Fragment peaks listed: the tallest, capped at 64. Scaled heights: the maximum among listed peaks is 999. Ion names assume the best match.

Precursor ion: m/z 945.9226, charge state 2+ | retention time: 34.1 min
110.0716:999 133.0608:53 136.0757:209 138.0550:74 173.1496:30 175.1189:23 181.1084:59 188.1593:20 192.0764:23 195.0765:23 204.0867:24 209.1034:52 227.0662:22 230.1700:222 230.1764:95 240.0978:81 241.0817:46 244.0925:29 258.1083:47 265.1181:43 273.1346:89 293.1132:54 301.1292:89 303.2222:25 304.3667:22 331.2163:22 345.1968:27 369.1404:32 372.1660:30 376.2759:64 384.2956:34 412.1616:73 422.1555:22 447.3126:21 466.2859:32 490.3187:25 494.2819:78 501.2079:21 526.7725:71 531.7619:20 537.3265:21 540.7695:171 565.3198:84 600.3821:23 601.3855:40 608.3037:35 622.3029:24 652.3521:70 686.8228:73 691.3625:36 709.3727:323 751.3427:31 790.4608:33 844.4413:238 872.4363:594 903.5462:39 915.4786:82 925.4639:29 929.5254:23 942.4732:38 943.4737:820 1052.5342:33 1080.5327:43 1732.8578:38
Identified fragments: 110.07: immonium H | 943.47: b(7) | 872.44: b(6) | 709.37: b(5) | 844.44: a(6) | 230.17: cleaved tag | 136.08: immonium Y | 540.77: b(8)++ | 301.13: internal HY | 273.13: internal HY-CO | 565.32: b(3) | 915.48: a(7) | 240.10: internal EQ-H2O | 494.28: b(2) | 686.82: b(10)++ | 652.35: b(4) | 181.11: internal AH-CO | 293.11: internal YE | 133.06: y(1) | 209.10: internal AH | 258.11: internal EQ | 265.12: internal YE-CO | 1080.53: b(8) | 691.36: b(5)-H2O | 1052.53: a(8) | 466.29: a(2) | 751.34: b(11)++ | 372.17: internal YAH | 925.46: b(7)-H2O | 244.09: y(2)-H2O | 303.22: a(1) | 622.30: b(9)++ | 422.16: internal YEE | 331.22: b(1) | 501.21: internal AHYE | 537.33: a(3) | 531.76: b(8)-H2O++
Proposed peptides: {"[+229.1629]-TYASGYAHYEEQEN": 0.99}
Modifications: a TMT 6/10/11-plex tag on the N-terminus | Formula: C80[13C]4H116N19[15N]O30 | Theoretical neutral mass: 1889.8271 Da | Precursor mass error: +1.9 ppm | Matched intensity: 83% | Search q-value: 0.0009 | Protein: Zinc finger protein 330 (ZNF330, Q9Y3S2) | Residues: 307-320 | Organism: Homo sapiens | Neutral mass: 1889.831 Da | Order taken from the database: Q12-E13

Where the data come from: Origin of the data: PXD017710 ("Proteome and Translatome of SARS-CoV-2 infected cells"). Organism of origin: Homo sapiens. Experimental condition: run type: fraction series; material: cells; fraction: 3. Peptides were produced with trypsin as the protease. Fragmentation by HCD; spectra measured on Q Exactive HF.